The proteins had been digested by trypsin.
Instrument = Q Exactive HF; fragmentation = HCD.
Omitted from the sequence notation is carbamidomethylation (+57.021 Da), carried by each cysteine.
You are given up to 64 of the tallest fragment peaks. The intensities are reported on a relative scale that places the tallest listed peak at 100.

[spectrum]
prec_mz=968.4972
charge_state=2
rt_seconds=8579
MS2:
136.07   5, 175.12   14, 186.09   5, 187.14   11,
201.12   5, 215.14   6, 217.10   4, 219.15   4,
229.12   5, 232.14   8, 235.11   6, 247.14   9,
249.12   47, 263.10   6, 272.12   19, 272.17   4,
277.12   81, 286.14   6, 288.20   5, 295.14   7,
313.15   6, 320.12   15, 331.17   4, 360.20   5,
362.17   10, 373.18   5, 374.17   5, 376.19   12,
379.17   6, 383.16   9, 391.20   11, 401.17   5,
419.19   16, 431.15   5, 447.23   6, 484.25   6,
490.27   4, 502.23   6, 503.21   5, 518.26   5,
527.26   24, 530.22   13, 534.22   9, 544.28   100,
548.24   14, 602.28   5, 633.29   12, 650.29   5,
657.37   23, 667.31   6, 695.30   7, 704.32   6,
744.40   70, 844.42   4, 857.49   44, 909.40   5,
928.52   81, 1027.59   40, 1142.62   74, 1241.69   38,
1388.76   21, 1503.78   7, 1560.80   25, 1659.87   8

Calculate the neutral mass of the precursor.
From (m/z − 1.00728) × 2 we get 1934.980 Da.

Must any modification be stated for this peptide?
Modifications to report: none.

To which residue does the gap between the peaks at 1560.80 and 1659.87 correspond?
Peak-to-peak difference 99.07; matches valine (V), residue mass 99.07.

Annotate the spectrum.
[(544.28, "y5"), (928.52, "y9"), (277.12, "b2"), (1142.62, "y11"), (744.40, "y7"), (249.12, "a2"), (857.49, "y8"), (1027.59, "y10"), (1241.69, "y12"), (1560.80, "y15"), (527.26, "y5-NH3"), (657.37, "y6"), (1388.76, "y13"), (272.12, "VGD internal"), (419.19, "VGDF internal"), (320.12, "GDF internal"), (175.12, "y1"), (548.24, "b5"), (530.22, "b5-H2O"), (376.19, "b3"), (362.17, "DFV internal"), (247.14, "FV internal"), (1659.87, "y16"), (232.14, "y2"), (1503.78, "y14"), (295.14, "PSQ-H2O internal"), (695.30, "b6"), (286.14, "EVG internal"), (447.23, "y4"), (263.10, "DF internal"), (313.15, "PSQ internal"), (667.31, "a6"), (235.11, "DF-CO internal"), (201.12, "IS internal"), (401.17, "EVGD internal"), (229.12, "EV internal"), (360.20, "y3"), (909.40, "b8"), (219.15, "FV-CO internal")]

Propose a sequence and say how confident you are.
FEVGDFVDVAISLPSQGR
Assignment confidence: very strong

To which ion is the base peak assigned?
The ion y5 gives the peak at m/z 544.28; it corresponds to the last 5 residues (PSQGR), charge 1+.